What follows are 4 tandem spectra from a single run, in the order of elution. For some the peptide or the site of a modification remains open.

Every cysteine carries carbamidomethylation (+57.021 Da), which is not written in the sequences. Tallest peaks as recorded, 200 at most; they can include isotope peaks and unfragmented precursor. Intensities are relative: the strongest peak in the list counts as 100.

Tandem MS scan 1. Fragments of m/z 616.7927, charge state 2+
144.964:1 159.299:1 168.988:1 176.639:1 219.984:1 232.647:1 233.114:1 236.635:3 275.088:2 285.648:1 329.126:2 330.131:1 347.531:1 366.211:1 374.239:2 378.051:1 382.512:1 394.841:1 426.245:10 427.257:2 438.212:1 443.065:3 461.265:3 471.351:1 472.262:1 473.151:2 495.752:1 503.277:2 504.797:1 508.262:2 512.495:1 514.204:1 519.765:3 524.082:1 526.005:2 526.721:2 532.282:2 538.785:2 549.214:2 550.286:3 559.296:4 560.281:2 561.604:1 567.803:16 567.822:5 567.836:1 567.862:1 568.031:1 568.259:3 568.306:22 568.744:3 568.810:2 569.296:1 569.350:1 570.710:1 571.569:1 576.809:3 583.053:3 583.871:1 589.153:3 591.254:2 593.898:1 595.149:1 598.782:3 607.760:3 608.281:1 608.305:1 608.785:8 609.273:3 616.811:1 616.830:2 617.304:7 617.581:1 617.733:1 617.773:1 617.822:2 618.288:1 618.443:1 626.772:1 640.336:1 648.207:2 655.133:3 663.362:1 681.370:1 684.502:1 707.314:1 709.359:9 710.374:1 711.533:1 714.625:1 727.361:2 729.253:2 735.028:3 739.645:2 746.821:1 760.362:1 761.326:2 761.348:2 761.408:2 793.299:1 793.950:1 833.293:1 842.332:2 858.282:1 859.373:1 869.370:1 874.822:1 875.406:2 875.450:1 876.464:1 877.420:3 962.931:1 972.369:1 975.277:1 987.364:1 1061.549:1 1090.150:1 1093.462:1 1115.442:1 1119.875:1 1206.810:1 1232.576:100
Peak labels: y4 (426.245), prec-H3PO4²⁺ (567.803), b5 (569.296), prec-NH3²⁺ (608.281), b6 (640.336), y7-H3PO4 (663.362), b7-H3PO4 (709.359), y7 (761.326), prec (1232.576)
Top candidate: SLRDPAS[Phospho]PPGR (strong, 85%) or S[Phospho]LRDPASPPGR (very weak, 5%)
Measured neutral mass: 1231.571 Da
Residues the ladder does not order: S1-D4, P8-R11

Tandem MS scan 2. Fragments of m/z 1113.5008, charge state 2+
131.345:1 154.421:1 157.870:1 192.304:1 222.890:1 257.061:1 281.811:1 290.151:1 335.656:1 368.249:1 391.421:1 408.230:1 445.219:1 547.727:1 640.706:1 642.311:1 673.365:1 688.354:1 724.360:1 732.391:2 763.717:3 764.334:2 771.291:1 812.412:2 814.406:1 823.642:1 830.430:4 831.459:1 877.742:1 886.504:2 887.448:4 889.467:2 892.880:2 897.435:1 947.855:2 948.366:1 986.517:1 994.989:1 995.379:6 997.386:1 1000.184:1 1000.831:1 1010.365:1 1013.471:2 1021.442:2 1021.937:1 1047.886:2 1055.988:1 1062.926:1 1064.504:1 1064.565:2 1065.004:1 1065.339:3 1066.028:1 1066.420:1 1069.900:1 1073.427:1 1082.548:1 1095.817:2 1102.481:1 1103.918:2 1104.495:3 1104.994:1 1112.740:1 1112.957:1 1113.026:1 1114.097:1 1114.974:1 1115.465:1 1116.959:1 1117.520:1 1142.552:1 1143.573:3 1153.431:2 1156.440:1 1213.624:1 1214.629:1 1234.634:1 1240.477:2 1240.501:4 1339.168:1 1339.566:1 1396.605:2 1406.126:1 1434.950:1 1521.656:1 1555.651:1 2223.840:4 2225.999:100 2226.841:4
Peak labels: y2 (290.151), b9-H2O (812.412), b9 (830.430), b10 (887.448), b11 (986.517), y9 (995.379), y21²⁺ (1021.442), y21²⁺ iso1 (1021.937), prec-H3PO4²⁺ (1064.504), prec-H3PO4²⁺ iso1 (1065.004), y10 (1066.420), prec-H2O²⁺ (1104.495), prec-H2O²⁺ iso1 (1104.994), b13-H2O (1142.552), y11 (1153.431), b14-H2O (1213.624), b14-H2O iso1 (1214.629), y12 (1240.477), y13 (1339.566), prec (2225.999)
Top candidate: LASTAVESAGVSSAPEGTS[Phospho]PGDR (moderate, 75%) or LASTAVESAGVSSAPEGT[Phospho]SPGDR (very weak, 15%)
Measured neutral mass: 2224.987 Da

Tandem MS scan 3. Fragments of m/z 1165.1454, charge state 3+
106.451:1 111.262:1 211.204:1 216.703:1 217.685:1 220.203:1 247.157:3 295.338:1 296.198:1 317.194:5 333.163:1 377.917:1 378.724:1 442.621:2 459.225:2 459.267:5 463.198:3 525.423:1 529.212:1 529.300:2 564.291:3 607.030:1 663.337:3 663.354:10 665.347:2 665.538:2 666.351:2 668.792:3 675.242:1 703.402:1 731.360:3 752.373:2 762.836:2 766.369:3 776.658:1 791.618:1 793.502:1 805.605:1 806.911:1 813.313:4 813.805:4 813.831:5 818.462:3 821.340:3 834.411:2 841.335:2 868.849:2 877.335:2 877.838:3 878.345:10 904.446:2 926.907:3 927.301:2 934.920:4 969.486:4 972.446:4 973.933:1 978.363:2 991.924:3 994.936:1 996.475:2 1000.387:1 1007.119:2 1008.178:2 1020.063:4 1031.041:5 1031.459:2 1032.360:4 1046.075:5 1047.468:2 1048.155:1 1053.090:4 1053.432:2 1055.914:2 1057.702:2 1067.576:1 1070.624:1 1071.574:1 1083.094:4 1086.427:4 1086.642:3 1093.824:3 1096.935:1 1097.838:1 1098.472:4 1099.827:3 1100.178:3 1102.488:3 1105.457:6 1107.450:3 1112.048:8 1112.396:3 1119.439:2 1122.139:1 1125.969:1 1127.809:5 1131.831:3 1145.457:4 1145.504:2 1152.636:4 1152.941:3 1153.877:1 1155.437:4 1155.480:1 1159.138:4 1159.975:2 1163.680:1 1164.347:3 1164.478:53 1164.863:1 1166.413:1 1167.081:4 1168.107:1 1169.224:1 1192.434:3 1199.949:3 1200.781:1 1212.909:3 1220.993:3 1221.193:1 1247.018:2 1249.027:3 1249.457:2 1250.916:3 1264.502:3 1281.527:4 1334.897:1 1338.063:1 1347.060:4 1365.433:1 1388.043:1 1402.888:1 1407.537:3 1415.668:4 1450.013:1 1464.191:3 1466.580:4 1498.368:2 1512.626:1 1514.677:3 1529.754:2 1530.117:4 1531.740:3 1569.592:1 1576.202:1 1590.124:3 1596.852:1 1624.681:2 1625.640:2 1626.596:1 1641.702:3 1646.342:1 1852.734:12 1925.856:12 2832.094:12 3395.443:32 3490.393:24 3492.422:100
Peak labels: y3 (317.194), y5 (459.267), y9-H2O²⁺ (529.212), b7 (564.291), b8 (663.354), y14²⁺ (813.313), b17²⁺ (821.340), b11 (834.411), y16²⁺ (877.335), y16²⁺ iso1 (877.838), b20²⁺ (934.920), y19²⁺ (1055.914), b13 (1098.472), b24²⁺ (1145.504), prec-H2O³⁺ (1159.138), y22²⁺ (1247.018), y23-H3PO4²⁺ (1281.527), y26-NH3²⁺ (1407.537), b16 (1512.626), b17-NH3 (1624.681), y14 (1625.640), b17 (1641.702), y17 (1852.734), b21 (1925.856)
Top candidate: [Gln->pyro-Glu]-QAPGVGAVGGGS[Phospho]PEREEVGAGYNSEDEY[Phospho]EAAAAR (weak, 55%) or [Gln->pyro-Glu]-QAPGVGAVGGGS[Phospho]PEREEVGAGY[Phospho]NSEDEYEAAAAR (very weak, 30%)
Measured neutral mass: 3492.414 Da

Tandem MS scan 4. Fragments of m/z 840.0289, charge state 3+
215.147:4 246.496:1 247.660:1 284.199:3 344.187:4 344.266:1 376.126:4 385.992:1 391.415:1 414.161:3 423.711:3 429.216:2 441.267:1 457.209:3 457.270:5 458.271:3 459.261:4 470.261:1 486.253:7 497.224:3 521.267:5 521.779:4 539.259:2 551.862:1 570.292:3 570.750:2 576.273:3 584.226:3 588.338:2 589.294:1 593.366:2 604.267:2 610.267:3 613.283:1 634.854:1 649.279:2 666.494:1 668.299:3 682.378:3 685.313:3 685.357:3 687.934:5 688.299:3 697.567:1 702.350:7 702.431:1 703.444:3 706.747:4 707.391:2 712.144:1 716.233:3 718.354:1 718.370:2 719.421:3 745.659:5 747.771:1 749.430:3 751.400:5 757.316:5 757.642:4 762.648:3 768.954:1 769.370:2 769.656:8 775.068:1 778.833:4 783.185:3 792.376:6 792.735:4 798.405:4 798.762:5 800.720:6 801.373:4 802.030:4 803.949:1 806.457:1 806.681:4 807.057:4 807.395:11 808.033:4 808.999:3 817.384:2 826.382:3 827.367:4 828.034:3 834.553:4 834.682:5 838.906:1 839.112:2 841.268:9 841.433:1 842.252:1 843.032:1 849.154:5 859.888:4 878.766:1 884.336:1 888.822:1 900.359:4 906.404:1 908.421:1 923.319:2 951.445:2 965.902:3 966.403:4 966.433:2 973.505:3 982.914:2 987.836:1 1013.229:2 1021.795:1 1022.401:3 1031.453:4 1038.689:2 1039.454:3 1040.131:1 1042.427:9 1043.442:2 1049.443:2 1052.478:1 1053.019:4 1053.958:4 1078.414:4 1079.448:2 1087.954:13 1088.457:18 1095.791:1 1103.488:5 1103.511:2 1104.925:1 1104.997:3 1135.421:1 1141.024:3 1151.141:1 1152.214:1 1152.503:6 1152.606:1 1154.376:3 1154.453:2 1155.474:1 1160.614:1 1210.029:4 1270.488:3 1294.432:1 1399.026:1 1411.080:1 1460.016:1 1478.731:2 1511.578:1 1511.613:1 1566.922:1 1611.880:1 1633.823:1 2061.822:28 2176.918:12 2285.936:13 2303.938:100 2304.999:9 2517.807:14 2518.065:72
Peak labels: b3 (344.187), b4 (457.270), b4 iso1 (458.271), y4 (539.259), b5-H2O (570.292), y5 (668.299), b6-NH3 (685.313), y6-H3PO4 (685.357), b6 (702.350), y15-H3PO4²⁺ (859.888), y15-NH3²⁺ (900.359), y16²⁺ (965.902), y16²⁺ iso1 (966.403), y17-H2O²⁺ (1022.401), y18-NH3²⁺ (1079.448), y18²⁺ (1087.954), y18²⁺ iso1 (1088.457), y19-H3PO4²⁺ (1103.488), b10-NH3 (1103.511), y9 (1154.453), y12-H2O (1511.578), y17 (2061.822), y19-H2O (2285.936), y19 (2303.938), prec (2518.065)
Top candidate: TIELMNTSVMEDQNEDES[Phospho]PKK (strong, 90%)
Measured neutral mass: 2517.065 Da
Residues the ladder does not order: T1-I2, T7-D12, Q13-D16, S18-K21

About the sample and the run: Source species: Homo sapiens. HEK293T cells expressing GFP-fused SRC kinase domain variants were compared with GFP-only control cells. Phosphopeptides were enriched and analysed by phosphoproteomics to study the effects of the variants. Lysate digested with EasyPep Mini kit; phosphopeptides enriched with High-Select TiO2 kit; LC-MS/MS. Conditions of this sample: strain: HEK293T; material: cell lysate; extract: TiO2 phosphopeptide enrichment. The protease here was trypsin.